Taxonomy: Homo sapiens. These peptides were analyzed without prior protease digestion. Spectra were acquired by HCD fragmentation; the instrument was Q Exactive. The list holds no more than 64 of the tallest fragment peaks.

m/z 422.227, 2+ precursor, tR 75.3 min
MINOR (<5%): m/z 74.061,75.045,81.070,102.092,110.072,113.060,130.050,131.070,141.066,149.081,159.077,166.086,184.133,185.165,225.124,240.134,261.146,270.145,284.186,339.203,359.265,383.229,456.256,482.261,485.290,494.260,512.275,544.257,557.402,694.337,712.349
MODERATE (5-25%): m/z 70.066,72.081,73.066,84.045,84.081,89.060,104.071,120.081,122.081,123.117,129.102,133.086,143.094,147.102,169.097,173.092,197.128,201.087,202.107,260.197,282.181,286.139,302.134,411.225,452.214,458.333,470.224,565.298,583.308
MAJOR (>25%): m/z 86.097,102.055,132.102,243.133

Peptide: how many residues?
A total of 8 residues.

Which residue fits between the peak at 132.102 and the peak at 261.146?
A gap of 129.044 fits glutamate (E), residue mass 129.043.

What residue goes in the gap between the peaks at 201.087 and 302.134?
Gap 101.047: threonine (T), residue mass 101.048.

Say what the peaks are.
70.07 immonium P; 74.06 immonium T; 84.05 immonium E-H2O; 86.10 immonium L/I; 102.06 immonium E; 132.10 y1; 169.10 int PA; 173.09 a2; 201.09 b2; 243.13 y2-H2O; 261.15 y2; 270.15 int TPA; 282.18 int PAL; 302.13 b3; 383.23 int TPAL; 411.23 int PALE; 452.21 b5-H2O; 470.22 b5; 565.30 b6-H2O; 583.31 b6; 694.34 b7-H2O; 712.35 b7

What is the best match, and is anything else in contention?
{"AETPALEL": 0.95}

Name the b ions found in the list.
b2, b3, b5, b6 and b7.

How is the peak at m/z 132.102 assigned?
m/z 132.102 is identified as y1, representing the last residue (L), charge 1+.